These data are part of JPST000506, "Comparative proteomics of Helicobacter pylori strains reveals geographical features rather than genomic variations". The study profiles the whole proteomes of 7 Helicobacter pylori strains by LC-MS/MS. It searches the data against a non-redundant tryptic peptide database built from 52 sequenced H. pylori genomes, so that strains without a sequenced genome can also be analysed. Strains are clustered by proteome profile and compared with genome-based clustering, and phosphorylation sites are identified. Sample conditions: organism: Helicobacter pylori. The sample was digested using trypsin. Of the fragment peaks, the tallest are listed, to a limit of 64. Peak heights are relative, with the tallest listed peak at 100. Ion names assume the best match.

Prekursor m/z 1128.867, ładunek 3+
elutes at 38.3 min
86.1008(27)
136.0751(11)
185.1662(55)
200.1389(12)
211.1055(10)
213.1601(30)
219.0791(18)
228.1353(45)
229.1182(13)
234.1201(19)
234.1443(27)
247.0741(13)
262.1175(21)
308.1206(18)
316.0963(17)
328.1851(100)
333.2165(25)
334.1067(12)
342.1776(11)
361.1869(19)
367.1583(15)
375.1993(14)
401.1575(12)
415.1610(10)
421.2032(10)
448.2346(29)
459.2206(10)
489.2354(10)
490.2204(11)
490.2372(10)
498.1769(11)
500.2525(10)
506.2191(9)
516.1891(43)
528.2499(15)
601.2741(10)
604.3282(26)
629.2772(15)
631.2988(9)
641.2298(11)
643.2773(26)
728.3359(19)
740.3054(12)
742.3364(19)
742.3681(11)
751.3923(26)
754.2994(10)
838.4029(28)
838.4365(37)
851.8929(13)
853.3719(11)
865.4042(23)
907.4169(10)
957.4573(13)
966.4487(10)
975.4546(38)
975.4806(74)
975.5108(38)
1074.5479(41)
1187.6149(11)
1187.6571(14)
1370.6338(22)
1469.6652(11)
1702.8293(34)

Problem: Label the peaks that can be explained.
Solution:
136.08	Imm-Y
185.17	a2
200.14	internal LN-CO
213.16	b2
219.08	internal MS
228.14	internal LN
229.12	internal ID
234.14	y2
247.07	internal DM
262.12	internal NF
308.12	internal SGY
316.10	internal DMS-H2O
328.19	b3
333.22	y3
334.11	internal DMS
342.18	internal NLN
361.19	internal NFV
375.20	internal LNF
421.20	internal SGYL
448.23	y4
459.22	b4
516.19	internal PSSED
528.25	b5-H2O
604.33	y6
629.28	internal PSSEDI
751.39	y7
838.44	y8
853.37	b8
907.42	y17-H2O 2+
957.46	y18-NH3 2+
966.45	b9
975.48	y9
1074.55	y10
1187.66	y11
1702.83	y16

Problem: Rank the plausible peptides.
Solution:
#1 VIDMSSGYLNLNFVEPSSEDIVHSFGVDVSK (99%)